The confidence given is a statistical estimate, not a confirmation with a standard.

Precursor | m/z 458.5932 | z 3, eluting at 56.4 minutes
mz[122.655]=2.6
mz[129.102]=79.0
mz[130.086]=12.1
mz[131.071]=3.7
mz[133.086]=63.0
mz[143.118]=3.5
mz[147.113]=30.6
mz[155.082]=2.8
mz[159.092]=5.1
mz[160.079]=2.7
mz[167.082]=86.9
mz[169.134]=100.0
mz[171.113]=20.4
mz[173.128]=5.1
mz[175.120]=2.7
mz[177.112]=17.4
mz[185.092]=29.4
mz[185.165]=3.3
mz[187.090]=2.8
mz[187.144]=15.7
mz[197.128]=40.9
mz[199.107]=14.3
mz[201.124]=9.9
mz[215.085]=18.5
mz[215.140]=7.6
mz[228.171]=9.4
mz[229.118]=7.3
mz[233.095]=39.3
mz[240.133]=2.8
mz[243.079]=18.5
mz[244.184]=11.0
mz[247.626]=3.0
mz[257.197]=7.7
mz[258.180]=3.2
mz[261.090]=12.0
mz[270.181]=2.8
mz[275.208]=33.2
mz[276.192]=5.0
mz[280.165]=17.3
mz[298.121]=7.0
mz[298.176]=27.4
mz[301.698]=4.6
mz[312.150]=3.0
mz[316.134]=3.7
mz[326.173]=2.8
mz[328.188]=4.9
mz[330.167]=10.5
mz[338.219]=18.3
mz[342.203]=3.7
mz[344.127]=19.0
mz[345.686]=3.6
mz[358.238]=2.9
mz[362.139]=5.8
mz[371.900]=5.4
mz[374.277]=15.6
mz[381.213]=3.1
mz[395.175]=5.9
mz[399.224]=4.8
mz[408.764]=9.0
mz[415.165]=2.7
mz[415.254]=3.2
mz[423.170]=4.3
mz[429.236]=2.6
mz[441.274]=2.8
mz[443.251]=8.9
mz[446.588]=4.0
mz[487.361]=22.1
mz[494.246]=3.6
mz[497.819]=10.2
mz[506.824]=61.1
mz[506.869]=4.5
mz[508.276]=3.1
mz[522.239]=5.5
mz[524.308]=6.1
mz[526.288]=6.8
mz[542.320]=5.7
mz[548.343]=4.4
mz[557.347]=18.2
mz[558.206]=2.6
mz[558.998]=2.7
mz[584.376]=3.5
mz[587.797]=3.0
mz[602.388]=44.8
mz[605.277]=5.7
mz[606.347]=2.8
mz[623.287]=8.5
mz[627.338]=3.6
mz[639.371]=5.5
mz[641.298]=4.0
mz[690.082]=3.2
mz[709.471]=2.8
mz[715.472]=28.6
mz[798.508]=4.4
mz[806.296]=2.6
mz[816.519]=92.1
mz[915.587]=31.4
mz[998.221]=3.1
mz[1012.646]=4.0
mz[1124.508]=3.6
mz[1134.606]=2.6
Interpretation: EMTPVTIDLVKK, probability 0.99
Modifications: none; Calculated mass: 1372.7636 Da; Error: -4.2 ppm; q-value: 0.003; Source protein: PAX3- and PAX7-binding protein 1 (PAXBP1, Q9Y5B6); Precursor neutral mass: 1372.758 Da; Order not fixed by the main ion series: E1-M2
Fragment matches: 129.102 (y1-H2O); 130.086 (y1-NH3); 147.113 (y1); 169.134 (int(PV-CO)); 171.113 (int(TP-CO)); 173.128 (int(VT-CO)); 187.144 (int(TI-CO)); 197.128 (int(PV)); 199.107 (int(TP)); 201.124 (int(VT)); 215.140 (int(TI)); 228.171 (int(VK)); 229.118 (int(ID)); 233.095 (a2); 243.079 (b2-H2O); 244.184 (y4++); 257.197 (y2-H2O); 258.180 (y2-NH3); 261.090 (b2); 275.208 (y2); 280.165 (int(TPV-H2O)); 298.176 (int(TPV)); 301.698 (y5++); 328.188 (int(DLV)); 330.167 (int(TID)); 338.219 (y9+++); 342.203 (int(IDL)); 344.127 (b3-H2O); 358.238 (y6++); 362.139 (b3); 371.900 (y10+++); 374.277 (y3); 399.224 (int(TPVT)); 408.764 (y7++); 429.236 (int(VTID)); 441.274 (int(IDLV)); 443.251 (int(TIDL)); 487.361 (y4); 497.819 (y9-H2O++); 506.824 (y9++); 526.288 (int(PVTID)); 548.343 (y10-H2O++); 557.347 (y10++); 584.376 (y5-H2O); 602.388 (y5); 639.371 (int(PVTIDL)); 641.298 (b6-H2O); 715.472 (y6); 798.508 (y7-H2O); 816.519 (y7); 915.587 (y8); 1012.646 (y9)

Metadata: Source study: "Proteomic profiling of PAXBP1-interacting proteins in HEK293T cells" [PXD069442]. Sample source (organism): Homo sapiens. Conditions of this sample: strain: HEK293T; material: cells; extract: in-gel tryptic digest of gel slices. Digest: trypsin. Mass spectrometer Orbitrap Fusion, fragmentation HCD.